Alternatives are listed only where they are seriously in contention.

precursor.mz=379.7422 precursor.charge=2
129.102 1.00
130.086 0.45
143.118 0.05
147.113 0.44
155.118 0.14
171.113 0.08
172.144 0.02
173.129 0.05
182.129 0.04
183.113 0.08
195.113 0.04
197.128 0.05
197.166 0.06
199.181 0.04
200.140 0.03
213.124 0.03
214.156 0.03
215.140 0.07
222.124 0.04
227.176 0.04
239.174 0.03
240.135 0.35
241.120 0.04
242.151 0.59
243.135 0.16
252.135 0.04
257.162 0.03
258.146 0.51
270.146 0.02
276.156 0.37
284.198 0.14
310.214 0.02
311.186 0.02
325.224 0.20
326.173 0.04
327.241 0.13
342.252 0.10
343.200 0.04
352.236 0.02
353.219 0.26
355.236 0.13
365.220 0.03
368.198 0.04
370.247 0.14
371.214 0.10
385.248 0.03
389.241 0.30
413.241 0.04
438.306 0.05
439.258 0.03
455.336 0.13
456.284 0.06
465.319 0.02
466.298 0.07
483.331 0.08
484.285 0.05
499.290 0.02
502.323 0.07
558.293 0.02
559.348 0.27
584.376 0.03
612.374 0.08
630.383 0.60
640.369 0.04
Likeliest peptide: KAGLLEK [0.99]
Modifications: none; Error: +0.1 ppm; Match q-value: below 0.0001; Protein match: Arginase-1 (Arg1, Q61176); Position in protein: 33-39; Neutral mass: 757.470 Da
Annotation:
129.102 y1-18
130.086 y1-17
143.118 internal-GL-28
147.113 y1
171.113 internal-GL
172.144 a2
182.129 b2-18
183.113 b2-17
199.181 internal-LL-28
200.140 b2
215.140 internal-LE-28
227.176 internal-LL
240.135 b3-17
242.151 internal-AGL
243.135 internal-LE
257.162 b3
258.146 y2-18
276.156 y2
284.198 internal-GLL
342.252 a4
352.236 b4-18
353.219 b4-17
355.236 internal-AGLL
370.247 b4
389.241 y3
413.241 internal-GLLE
455.336 a5
465.319 b5-18
483.331 b5
502.323 y4
559.348 y5
584.376 a6
612.374 b6
630.383 y6

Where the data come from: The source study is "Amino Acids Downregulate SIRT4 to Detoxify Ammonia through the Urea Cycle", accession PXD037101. Biological source: Mus musculus. Sample conditions: material: liver; extract: carbamyl-lysine peptide immunoenrichment. The proteins were cleaved with trypsin. Recorded with HCD fragmentation (instrument: Orbitrap Fusion Lumos).